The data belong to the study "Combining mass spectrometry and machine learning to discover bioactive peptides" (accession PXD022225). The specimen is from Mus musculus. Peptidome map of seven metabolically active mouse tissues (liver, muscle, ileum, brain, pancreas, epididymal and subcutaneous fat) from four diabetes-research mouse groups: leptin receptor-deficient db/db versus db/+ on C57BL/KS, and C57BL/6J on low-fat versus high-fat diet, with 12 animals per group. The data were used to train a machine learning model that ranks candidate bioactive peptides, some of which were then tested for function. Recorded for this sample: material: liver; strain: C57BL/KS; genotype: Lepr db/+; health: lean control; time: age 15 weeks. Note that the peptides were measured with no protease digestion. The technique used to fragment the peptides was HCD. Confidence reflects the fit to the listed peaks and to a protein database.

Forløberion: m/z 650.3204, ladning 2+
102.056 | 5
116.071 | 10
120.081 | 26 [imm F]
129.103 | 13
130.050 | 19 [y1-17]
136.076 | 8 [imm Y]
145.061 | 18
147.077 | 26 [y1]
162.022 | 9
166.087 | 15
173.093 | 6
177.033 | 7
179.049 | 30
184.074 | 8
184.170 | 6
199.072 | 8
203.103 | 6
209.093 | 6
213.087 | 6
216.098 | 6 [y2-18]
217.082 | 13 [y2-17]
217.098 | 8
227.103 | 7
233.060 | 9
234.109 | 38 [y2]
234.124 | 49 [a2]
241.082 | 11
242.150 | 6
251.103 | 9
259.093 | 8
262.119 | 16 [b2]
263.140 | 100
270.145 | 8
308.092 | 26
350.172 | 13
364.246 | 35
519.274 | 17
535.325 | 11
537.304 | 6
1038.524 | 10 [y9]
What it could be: {"NFSGKYQLQSQ": 0.90}
Modified residues: none
Formula: C57H86N16O19
Calculated mass: 1298.6255 Da
Intensity explained: 33%
Cleavages seen: 3 of 10
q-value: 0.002
Protein match: Fatty acid-binding protein, liver (Fabp1, P12710)
Protein positions: 2-12
Organism: Mus musculus
Precursor neutral mass: 1298.626 Da